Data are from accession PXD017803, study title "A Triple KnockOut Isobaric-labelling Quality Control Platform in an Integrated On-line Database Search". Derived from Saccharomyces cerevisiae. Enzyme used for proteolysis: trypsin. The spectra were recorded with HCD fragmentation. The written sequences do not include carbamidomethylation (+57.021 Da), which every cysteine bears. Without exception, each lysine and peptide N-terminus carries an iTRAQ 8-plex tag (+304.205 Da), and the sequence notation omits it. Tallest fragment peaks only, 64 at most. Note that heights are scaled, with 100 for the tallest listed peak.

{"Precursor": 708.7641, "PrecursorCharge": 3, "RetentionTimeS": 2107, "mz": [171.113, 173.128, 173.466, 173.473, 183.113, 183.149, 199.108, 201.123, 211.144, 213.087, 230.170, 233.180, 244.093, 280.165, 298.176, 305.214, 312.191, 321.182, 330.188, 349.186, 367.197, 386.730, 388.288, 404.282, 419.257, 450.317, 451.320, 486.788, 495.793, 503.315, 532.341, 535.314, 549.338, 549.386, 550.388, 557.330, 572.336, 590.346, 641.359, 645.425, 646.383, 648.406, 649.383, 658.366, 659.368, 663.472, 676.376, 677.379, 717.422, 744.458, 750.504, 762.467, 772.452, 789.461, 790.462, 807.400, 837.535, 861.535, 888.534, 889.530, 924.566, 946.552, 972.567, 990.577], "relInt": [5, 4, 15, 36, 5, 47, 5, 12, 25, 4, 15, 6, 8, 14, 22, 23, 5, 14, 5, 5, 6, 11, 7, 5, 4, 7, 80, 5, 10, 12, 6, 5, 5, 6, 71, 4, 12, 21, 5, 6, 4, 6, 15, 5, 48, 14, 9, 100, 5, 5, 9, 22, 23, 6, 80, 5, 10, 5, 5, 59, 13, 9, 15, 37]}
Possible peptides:
#1 PTSSIVTPLSSSLVK (99%)
Mods: only the fixed ones | Molecular formula: C81[13C]14H166N22[15N]2O29 | Calculated monoisotopic mass: 2123.2663 Da | Cleavages seen: 12 of 14 | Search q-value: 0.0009 | Source protein: Oxaloacetate tautomerase FMP41, mitochondrial (FMP41, P53889) | Position in protein: 40-54 | Organism: Saccharomyces cerevisiae | Neutral mass: 2123.270 Da | Stretches of unproven order: P1-T2, P8-L9
Peaks accounted for: {"TP-CO internal": 171.113, "SI-CO internal": 173.128, "SI-H2O internal": 183.113, "PL-CO internal": 183.149, "TP internal": 199.108, "SI internal": 201.123, "PL internal": 211.144, "VTP-H2O internal": 280.165, "VTP internal": 298.176, "cleaved tag": 305.214, "TPL internal": 312.191, "y1+": 451.320, "b2+": 503.315, "y2+": 550.388, "b3-H2O+": 572.336, "b3+": 590.346, "a4+": 649.383, "b4-H2O+": 659.368, "y3+": 663.472, "b4+": 677.379, "y4+": 750.504, "a5+": 762.467, "b5-H2O+": 772.452, "b5+": 790.462, "y5+": 837.535, "a6+": 861.535, "b6+": 889.530, "y6+": 924.566, "b7-H2O+": 972.567, "b7+": 990.577}